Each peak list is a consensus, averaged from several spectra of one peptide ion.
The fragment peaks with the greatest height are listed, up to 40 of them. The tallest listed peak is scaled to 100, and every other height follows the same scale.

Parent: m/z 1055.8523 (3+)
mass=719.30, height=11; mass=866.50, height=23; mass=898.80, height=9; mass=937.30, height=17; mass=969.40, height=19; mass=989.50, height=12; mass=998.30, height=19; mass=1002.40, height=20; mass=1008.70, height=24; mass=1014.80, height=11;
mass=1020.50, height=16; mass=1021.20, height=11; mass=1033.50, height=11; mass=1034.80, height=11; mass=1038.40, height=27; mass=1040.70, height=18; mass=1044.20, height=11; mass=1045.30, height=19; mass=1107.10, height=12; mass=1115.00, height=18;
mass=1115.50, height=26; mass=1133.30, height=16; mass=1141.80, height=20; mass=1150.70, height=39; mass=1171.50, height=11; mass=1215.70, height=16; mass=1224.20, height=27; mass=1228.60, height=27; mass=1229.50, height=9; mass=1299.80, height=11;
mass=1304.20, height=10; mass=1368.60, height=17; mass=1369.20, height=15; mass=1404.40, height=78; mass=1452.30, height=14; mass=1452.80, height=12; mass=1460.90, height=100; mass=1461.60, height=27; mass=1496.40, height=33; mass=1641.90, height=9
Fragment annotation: 719.30 y6, 866.50 y7 +F, 937.30 y8 +A, 1008.70 y9 +A, 1171.50 y10 +Y, 1228.60 y11 +G, 1299.80 y12 +A, 1040.70 b9, 898.80 b18^2, 969.40 b20^2 +AA, 998.30 b21^2 +G, 1115.50 b23^2 +YA, 1150.70 b24^2 +A, 1224.20 b25^2 +F, 1304.20 b26^2 +C(+57.02), 1368.60 b27^2 +E, 1404.40 b28^2 +A, 1460.90 b29^2 +I, 1496.40 b30^2 +A, 1141.80 b24-H2O^2, 1229.50 y11 iso1
Peptide candidates: {"LHVVSENNFPTAAGLASSAAGYAAFC(+57.02)EAIAR": 0.99}
Modified residues: carbamidomethylation on C26; Taxon: Schizosaccharomyces pombe; Order taken from the database: L1-F9, P10-S18

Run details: Sample species: Schizosaccharomyces pombe. Fragmentation method: CID. The fragment scans are low resolution (about ±0.5 m/z).